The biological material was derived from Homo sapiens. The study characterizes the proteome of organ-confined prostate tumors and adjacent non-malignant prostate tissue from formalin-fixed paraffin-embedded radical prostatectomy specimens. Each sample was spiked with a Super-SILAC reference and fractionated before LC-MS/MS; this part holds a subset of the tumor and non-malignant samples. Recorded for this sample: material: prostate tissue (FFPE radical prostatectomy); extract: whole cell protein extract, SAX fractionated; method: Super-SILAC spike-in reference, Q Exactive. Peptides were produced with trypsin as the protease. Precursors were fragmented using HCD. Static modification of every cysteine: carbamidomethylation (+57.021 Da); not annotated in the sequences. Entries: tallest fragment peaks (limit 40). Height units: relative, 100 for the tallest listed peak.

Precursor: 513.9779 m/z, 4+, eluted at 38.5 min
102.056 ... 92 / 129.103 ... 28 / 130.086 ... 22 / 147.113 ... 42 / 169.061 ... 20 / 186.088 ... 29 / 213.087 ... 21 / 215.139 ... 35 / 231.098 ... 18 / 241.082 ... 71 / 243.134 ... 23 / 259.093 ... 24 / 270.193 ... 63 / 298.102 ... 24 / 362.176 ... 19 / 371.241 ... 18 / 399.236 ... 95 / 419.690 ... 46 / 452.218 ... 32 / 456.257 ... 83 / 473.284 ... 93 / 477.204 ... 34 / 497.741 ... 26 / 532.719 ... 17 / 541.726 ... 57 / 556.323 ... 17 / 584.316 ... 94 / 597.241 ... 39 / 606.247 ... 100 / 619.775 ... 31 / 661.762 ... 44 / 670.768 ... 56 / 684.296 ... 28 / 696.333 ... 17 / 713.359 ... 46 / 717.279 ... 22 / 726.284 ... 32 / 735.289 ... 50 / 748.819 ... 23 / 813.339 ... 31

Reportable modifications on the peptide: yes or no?
Yes. Mods: deamidation on N11.

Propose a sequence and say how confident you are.
1. RLEGQEEEEDN[Deamidated]RDSSMK (secure, 99%)

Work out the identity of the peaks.
imm. E 102.06, y_1-H2O 129.10, y_1-NH3 130.09, y_1 147.11, int GQ 186.09, int LE-CO 215.14, int EE-CO 231.10, int EE-H2O 241.08, int LE 243.13, int EE 259.09, b_2 270.19, y_6²⁺ 362.18, a_3 371.24, b_3 399.24, y_7²⁺ 419.69, y_4 452.22, b_4 456.26, y_8²⁺ 477.20, y_9-H2O²⁺ 532.72, y_9²⁺ 541.73, a_5 556.32, b_5 584.32, y_10-H2O²⁺ 597.24, y_10²⁺ 606.25, y_11-H2O²⁺ 661.76, y_11²⁺ 670.77, b_6-NH3 696.33, b_6 713.36, y_12-H2O²⁺ 726.28, y_12²⁺ 735.29

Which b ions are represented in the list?
b2, b3, b4, b5 and b6.